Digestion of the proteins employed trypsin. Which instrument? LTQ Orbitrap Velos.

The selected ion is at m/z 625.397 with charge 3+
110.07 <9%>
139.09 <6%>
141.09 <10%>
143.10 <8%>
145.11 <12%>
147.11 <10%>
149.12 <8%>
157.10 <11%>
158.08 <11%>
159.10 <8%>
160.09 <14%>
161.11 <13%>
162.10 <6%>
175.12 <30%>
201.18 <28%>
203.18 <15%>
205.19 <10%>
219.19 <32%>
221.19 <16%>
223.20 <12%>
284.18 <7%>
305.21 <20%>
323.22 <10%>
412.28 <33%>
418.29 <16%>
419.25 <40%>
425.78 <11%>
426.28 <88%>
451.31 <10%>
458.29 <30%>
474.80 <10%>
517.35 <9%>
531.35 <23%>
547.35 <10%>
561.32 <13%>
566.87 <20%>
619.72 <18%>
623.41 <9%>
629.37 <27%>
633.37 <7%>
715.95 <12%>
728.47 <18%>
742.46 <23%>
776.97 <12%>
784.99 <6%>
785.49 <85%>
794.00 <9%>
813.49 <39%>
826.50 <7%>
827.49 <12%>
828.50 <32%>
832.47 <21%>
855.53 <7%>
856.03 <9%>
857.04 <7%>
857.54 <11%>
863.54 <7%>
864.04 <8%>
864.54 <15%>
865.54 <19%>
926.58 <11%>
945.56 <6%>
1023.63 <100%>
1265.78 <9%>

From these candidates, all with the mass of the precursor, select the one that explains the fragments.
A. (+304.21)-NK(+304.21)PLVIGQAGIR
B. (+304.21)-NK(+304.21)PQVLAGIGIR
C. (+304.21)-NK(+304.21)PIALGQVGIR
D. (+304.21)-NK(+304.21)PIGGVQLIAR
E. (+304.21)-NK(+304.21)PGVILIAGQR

C, which is (+304.21)-NK(+304.21)PIALGQVGIR.

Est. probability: 99%
Matched peaks:
1023.63: y10
426.28: b2^2
785.49: b10-NH3^2
419.25: b1
813.49: y8
175.12: y1
629.37: y6
531.35: b4^2
742.46: y7
566.87: b5^2
619.72: precursor-NH3^3
728.47: y11^2
715.95: b8^2
926.58: y9
157.10: internal VG
474.80: b3^2
623.41: b6^2
794.00: b10^2
784.99: b10-H2O^2